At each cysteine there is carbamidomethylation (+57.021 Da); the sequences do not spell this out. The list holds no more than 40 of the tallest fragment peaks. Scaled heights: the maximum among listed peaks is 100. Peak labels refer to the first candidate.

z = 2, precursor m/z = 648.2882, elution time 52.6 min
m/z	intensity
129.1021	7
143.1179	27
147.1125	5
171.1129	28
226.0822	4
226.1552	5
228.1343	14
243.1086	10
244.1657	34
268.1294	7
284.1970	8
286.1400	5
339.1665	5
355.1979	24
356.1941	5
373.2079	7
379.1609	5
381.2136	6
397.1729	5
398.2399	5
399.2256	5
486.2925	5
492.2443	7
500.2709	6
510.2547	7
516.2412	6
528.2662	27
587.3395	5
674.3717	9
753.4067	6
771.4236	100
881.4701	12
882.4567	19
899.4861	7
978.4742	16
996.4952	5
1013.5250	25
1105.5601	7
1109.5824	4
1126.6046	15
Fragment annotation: 516.2412: y4
Top candidate: GNM[+15.9949]FSNLPEDR, tentative, 60%

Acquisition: Recorded for this sample: organism: Cuerna striata; material: spermatostyles (pooled from several males); extract: SDS-PAGE gel slice, in-gel tryptic digest; fraction: gel slice 2. Proteolysis was carried out with trypsin. The instrument was Orbitrap Fusion Lumos.